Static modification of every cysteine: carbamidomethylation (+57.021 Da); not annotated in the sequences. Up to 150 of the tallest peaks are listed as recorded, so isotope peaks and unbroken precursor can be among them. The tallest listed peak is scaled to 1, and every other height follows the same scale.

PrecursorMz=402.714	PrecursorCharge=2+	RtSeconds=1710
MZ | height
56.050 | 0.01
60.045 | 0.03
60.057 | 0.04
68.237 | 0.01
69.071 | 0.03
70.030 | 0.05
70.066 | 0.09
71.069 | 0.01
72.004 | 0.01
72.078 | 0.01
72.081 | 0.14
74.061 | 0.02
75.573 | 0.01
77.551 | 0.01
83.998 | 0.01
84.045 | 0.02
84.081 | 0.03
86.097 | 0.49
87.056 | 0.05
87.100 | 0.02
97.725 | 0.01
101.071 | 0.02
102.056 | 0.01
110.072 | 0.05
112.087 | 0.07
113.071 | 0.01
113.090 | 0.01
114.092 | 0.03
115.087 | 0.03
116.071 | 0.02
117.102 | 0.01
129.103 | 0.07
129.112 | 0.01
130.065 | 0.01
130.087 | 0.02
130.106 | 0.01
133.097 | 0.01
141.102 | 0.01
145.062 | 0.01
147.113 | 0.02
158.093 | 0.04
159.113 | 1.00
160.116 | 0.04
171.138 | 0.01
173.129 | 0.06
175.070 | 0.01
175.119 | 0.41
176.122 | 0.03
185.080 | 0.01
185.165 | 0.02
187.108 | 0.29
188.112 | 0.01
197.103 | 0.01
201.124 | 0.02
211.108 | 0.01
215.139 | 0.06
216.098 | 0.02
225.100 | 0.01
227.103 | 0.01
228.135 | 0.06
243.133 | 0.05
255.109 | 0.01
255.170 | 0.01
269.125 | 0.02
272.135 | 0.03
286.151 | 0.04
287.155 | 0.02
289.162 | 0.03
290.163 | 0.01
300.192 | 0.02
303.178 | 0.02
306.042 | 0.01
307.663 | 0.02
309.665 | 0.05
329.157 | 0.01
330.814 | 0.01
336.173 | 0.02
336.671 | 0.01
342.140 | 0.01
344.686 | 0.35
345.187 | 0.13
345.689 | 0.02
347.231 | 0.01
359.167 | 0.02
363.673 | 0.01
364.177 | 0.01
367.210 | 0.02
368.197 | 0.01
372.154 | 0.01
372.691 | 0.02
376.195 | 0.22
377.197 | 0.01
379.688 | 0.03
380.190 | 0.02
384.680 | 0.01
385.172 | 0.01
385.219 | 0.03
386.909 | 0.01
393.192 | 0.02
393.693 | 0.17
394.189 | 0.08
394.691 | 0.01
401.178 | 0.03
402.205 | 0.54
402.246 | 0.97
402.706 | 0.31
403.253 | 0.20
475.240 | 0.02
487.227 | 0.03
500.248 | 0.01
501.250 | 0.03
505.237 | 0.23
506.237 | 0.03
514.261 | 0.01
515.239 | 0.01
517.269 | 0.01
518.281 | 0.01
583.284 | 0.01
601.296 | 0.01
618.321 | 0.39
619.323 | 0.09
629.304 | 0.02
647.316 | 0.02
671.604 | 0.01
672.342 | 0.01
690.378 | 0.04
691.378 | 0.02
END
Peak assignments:
  175.119 y1
  289.162 y2
  376.195 y3
  505.237 y4
  618.321 y5
  309.665 y5(2+)
  187.108 b2
  300.192 b3
  158.093 y1-NH3
  272.135 y2-NH3
  359.167 y3-NH3
  487.227 y4-H2O
  601.296 y5-NH3
  60.045 a1
  159.113 a2
  215.139 int. LE-CO
  243.133 int. LE
  72.081 Imm-V
  84.045 Imm-E-H2O
  86.097 Imm-L/I
  87.056 Imm-N
  102.056 Imm-E
  112.087 Imm-R-NH3
  129.112 Imm-R
  87.100 Imm-L/I 13C
  113.090 Imm-R-NH3 13C
  160.116 a2 13C
  176.122 y1 13C
  188.112 b2 13C
  290.163 y2 13C
  377.197 y3 13C
  506.237 y4 13C
  619.323 y5 13C
Best match: SVLESNR
ID confidence: firm
Mods: none
Elemental formula: C32H57N11O13
Explained intensity: 48%
Cleavages seen: 5 of 6
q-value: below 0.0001
From protein: Protein map (map, Q99QS1)
Taxon: Staphylococcus aureus
Precursor neutral mass: 803.413 Da

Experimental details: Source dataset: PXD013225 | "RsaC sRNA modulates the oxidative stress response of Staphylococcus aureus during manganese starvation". organism=Staphylococcus aureus. Sample details: material: cytoplasmic proteins; method: label-free nanoLC-MS/MS. Digestion of the proteins employed trypsin.